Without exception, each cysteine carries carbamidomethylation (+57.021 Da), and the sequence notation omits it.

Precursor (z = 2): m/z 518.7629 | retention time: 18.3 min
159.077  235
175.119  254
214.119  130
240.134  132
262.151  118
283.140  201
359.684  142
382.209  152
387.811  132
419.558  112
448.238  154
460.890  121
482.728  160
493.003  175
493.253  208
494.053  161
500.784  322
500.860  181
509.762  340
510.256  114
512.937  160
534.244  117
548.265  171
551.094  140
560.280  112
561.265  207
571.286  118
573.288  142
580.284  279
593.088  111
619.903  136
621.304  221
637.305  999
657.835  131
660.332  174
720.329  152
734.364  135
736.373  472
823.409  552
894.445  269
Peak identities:
| m/z | ion |
|---|---|
| 159.077 | int. AS |
| 175.119 | y1 |
| 214.119 | b3 |
| 283.140 | b4-H2O |
| 359.684 | y8-H2O++ |
| 382.209 | b5-H2O |
| 493.253 | y5 |
| 509.762 | prec-H2O++ |
| 580.284 | y6 |
| 637.305 | y7 |
| 736.373 | y8 |
| 823.409 | y9 |
| 894.445 | y10 |
What it could be:
1. AAASVGSGGFGR - 99%
Modifications: none; Monoisotopic mass: 1035.5098 Da; Mass error: +1.4 ppm; Bond coverage: 7 of 11; From protein: RRM domain-containing protein (TGME49_206670, S8F8N1); Position in protein: 1424-1435; Organism: Toxoplasma gondii; Residues the ladder does not order: G8-G11

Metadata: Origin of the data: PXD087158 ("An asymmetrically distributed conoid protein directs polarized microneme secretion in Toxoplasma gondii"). Sample source (organism): Toxoplasma gondii ME49. Proximity-labelling proteomics in Toxoplasma gondii to map protein neighbourhoods of the inner conoid. CF5-TurboID samples were compared with cytosolic TurboID controls, and N- and C-terminal ICAT TurboID fusions were compared with matching controls, with two to three biological replicates each. Sample details: extract: streptavidin enrichment of biotinylated proteins, in-gel tryptic digest. Protease used: trypsin.